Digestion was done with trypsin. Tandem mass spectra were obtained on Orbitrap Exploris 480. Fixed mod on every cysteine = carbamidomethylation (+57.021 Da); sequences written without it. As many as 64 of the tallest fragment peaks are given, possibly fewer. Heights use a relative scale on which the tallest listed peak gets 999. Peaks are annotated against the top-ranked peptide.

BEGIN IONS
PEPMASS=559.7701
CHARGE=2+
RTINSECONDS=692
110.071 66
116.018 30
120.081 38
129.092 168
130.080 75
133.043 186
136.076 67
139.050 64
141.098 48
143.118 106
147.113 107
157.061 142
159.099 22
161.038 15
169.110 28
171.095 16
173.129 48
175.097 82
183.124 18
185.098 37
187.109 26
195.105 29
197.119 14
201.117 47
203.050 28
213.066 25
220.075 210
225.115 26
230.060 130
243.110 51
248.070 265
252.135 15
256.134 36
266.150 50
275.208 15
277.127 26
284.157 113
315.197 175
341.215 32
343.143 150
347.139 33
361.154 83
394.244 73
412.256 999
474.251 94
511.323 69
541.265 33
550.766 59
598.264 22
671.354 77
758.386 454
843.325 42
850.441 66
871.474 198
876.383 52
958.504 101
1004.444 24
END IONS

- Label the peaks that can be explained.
  y1+ 147.113
y4+ 412.256
y5+ 511.323
y6+ 671.354
y7+ 758.386
y8+ 871.474
y9+ 958.504
b2+ 248.070
b3+ 361.154
y4-H2O+ 394.244
b2-H2O+ 230.060
b3-H2O+ 343.143
a1+ 133.043
a2+ 220.075
precursor-H2O++ 550.766
internal PPA 266.150
internal SCV 347.139

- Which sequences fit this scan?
  CSISCVPPAK (firm)

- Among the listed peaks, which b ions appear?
  b2 and b3.

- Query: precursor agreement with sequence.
  Since the calculated m/z is 559.7703, the error works out to -0.3 ppm.

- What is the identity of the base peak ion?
  You are looking at y4+ at m/z 412.256, which corresponds to the last 4 residues (PPAK), charge 1+.

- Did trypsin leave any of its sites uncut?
  No missed sites.